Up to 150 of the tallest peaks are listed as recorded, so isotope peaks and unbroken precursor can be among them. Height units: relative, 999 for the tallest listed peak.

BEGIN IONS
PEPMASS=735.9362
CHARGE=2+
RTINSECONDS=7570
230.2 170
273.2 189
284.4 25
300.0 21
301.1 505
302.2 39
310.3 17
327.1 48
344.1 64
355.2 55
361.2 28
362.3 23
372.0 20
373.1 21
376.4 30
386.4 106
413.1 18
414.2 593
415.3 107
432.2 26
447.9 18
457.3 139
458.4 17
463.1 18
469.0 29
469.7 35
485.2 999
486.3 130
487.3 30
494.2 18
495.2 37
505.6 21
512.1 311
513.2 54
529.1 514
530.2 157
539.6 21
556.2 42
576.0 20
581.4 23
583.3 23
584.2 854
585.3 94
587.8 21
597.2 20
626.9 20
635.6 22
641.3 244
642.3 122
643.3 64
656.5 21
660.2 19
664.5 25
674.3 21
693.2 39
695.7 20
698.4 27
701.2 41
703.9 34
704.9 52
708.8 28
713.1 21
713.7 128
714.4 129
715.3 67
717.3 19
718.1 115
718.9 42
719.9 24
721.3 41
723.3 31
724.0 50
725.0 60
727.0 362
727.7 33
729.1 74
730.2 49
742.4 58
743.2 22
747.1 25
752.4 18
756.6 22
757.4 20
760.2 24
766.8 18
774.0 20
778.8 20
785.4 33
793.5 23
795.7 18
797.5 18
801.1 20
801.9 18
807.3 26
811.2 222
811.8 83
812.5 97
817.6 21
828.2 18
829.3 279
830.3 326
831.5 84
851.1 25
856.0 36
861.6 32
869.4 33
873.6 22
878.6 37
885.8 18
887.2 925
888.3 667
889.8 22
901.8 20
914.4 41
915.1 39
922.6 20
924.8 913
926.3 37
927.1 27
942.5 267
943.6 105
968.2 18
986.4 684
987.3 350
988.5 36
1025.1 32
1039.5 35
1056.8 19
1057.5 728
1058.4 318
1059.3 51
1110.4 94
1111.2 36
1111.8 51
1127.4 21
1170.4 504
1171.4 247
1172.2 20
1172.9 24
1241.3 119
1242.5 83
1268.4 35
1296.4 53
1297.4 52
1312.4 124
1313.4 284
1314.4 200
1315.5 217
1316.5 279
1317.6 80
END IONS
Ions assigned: y2 +WR 361.2, y3 +A 432.2, y4 +P 529.1, y5 +I 642.3, y7 +TS 830.3, y8 +G 887.2, y9 +V 986.4, y10 +A 1057.5, y11 +L 1170.4, b1 +[TMT6plex]-A 301.1, b2 +L 414.2, b3 +A 485.2, b4 +V 584.2, b5 +G 641.3, b6 +T 742.4, b7 +S 829.3, b8 +I 942.5, b10 +PA 1110.4, y4-NH3 512.1, y8-H2O 869.4, a1 273.2, a3 457.3, a6 714.4, parent-H2O^2 727.0, b2+i 415.3, b3+i 486.3, y4-NH3+i 513.2, y4+i 530.2, b4+i 585.3, y5+i 643.3, b6+i 743.2, y7+i 831.5, y8+i 888.3, b8+i 943.6, y9+i 987.3, y10+i 1058.4, b10+i 1111.2, y11+i 1171.4
What it could be:
1. [TMT6plex]-ALAVGTSIPAWR 0.99
PTMs: a TMT 6/10/11-plex tag on the N-terminus
Error: +1.4 ppm
Intensity explained: 65%
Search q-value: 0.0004
Protein match: Protein FAM171A2 (Fam171a2, A2A699)
Protein positions: 243-254
Taxon: Mus musculus
Order not shown by the fragments: W11-R12

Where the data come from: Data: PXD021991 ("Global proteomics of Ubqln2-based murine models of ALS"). Species in the dataset: Homo sapiens and Mus musculus. Sample details: material: hippocampus; tmt channels: Ubqln2 knockout and wild type littermates mixed; method: TMT10-plex SPS-MS3, Orbitrap Fusion; fraction: 5. The proteins had been digested by trypsin. Peptides were fragmented with CID. The fragment scans are low resolution (about ±0.5 m/z).